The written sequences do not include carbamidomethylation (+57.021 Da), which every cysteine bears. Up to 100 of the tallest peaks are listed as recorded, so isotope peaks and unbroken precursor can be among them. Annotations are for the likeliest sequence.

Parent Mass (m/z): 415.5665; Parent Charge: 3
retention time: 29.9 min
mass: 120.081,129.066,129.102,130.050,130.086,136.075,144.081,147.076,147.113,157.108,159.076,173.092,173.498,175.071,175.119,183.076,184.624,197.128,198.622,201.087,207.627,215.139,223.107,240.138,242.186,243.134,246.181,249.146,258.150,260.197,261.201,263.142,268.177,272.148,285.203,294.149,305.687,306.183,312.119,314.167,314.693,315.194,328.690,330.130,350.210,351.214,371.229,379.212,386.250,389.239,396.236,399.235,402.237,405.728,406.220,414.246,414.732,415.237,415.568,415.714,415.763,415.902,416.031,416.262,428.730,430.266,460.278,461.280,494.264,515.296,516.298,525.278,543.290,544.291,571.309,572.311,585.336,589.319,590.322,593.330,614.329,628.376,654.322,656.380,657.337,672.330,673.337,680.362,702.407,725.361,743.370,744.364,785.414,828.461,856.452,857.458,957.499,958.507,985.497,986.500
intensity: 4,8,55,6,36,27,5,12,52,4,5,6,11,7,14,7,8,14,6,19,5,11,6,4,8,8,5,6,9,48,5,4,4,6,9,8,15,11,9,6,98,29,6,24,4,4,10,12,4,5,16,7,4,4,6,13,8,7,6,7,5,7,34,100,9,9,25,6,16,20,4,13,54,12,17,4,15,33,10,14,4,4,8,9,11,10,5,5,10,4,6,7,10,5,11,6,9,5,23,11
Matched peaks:
m/z 129.102: y1-H2O+
m/z 543.290: b4+
m/z 147.113: y1+
m/z 260.197: y2+
m/z 130.086: y1-NH3+
m/z 589.319: y5+
m/z 460.278: y4+
m/z 330.130: EAE internal
m/z 985.497: b8+
m/z 515.296: a4+
m/z 571.309: y5-H2O+
m/z 396.236: b3-H2O+
m/z 525.278: b4-H2O+
m/z 544.291: b4+ isotope
m/z 986.500: b8+ isotope
m/z 856.452: b7+
m/z 371.229: y3-H2O+
m/z 590.322: y5+ isotope
m/z 702.407: y6+
m/z 785.414: b6+
m/z 285.203: b2+
m/z 656.380: b5+
m/z 312.119: EAE-H2O internal
m/z 428.730: b7++
m/z 957.499: a8+
m/z 242.186: y2-H2O+
m/z 415.902: parent+++ isotope
m/z 857.458: b7+ isotope
m/z 272.148: b4++
m/z 461.280: y4+ isotope
m/z 198.622: b3-H2O++
m/z 415.568: parent+++
m/z 328.690: b5++
m/z 828.461: a7+
m/z 207.627: b3++
m/z 958.507: a8+ isotope
m/z 389.239: y3+
m/z 261.201: y2+ isotope
m/z 268.177: b2-NH3+
m/z 516.298: a4+ isotope
m/z 628.376: a5+
m/z 263.142: b4-H2O++
m/z 572.311: y5-H2O+ isotope
m/z 386.250: a3+
Call: RKEEIEAEIK
Chance of being right: 0.99
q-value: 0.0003; Source protein: 26S proteasome non-ATPase regulatory subunit 9 (Psmd9, Q9CR00); Residues: 29-38; Taxon: Mus musculus

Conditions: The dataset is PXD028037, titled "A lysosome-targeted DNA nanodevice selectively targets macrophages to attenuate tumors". Species sampled: Mus musculus. The study asks why tumor-associated macrophages cross-present antigens poorly, linking this to hyperactive lysosomal cysteine protease activity, and tests a lysosome-targeted DNA nanodevice (E64-DNA) that inhibits these proteases in mouse tumor models. Proteomics compared whole-cell lysates of M1 and M2 bone marrow-derived macrophages and sorted M1-like and M2-like tumor-associated macrophages. Peptides were produced with trypsin as the protease. For these measurements the instrument was Orbitrap Fusion Lumos and fragmentation was done by HCD.